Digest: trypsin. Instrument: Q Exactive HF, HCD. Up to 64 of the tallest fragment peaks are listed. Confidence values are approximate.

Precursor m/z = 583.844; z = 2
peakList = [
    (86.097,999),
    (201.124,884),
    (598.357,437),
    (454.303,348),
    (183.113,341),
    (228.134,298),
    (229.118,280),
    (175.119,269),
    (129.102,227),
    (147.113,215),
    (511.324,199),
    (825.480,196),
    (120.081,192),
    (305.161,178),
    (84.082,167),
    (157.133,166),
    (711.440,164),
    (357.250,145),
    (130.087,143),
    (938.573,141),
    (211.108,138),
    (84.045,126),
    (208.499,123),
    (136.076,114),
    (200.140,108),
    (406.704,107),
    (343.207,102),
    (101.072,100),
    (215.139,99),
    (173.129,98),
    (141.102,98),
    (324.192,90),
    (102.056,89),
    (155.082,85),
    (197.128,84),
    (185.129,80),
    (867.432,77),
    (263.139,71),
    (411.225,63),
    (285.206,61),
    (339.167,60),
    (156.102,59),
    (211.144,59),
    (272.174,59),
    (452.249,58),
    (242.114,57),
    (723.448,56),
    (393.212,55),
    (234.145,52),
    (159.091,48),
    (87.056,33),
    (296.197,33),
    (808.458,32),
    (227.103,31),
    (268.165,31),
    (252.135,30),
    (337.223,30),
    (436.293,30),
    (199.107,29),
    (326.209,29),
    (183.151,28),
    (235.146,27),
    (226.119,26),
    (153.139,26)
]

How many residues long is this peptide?
Number of residues: 11.

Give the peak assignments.
imm E-H2O 84.045; imm K-NH3 84.082; imm L/I 86.097; imm N 87.056; a1+ 102.056; y1-H2O+ 129.102; y1-NH3+ 130.087; y1+ 147.113; internal GP 155.082; internal PL-CO 183.151; internal LN-CO 200.140; a2+ 201.124; b2-H2O+ 211.108; internal PL 211.144; internal LN 228.134; b2+ 229.118; internal SGP 242.114; internal GPP 252.135; b3-H2O+ 324.192; internal SGPP 339.167; y3+ 357.250; y4-H2O+ 436.293; y4+ 454.303; y5+ 511.324; y6+ 598.357; y7+ 711.440; y8-NH3+ 808.458; y8+ 825.480; y9+ 938.573

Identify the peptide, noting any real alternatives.
EVLNISGPPLK [confident, 99%]

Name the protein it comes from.
Cytosol aminopeptidase (LAP3, A0ABI7ZES9), residues 69 to 79.

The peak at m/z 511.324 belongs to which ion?
The peak at m/z 511.324 comes from y5+, that is, the last 5 residues (GPPLK), charge 1+.

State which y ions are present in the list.
y1, y3, y4, y5, y6, y7, y8 and y9.

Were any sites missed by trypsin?
It has none.